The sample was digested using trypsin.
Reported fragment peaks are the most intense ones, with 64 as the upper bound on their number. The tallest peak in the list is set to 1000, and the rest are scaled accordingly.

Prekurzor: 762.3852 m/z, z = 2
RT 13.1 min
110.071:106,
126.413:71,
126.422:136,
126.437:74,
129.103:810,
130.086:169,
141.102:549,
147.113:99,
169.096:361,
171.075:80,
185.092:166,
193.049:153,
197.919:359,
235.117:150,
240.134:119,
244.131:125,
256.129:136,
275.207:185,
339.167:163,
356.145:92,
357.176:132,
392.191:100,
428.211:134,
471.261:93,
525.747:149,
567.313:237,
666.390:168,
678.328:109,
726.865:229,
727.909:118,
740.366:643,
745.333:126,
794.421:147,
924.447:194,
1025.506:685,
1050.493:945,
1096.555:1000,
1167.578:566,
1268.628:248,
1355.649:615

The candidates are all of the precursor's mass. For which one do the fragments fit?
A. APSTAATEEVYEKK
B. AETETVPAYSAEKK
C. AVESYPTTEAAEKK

Answer: A

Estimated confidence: near certain, 99%
Fragment annotation: [(147.113, "y1"), (275.207, "y2"), (567.313, "y4"), (666.390, "y5"), (1025.506, "y8"), (1096.555, "y9"), (1167.578, "y10"), (1268.628, "y11"), (1355.649, "y12"), (678.328, "y12^2+"), (726.865, "y13^2+"), (169.096, "b2"), (256.129, "b3"), (357.176, "b4"), (428.211, "b5"), (129.103, "y1-18"), (130.086, "y1-17"), (339.167, "b4-18"), (141.102, "a2"), (185.092, "int PS"), (244.131, "int TAA")]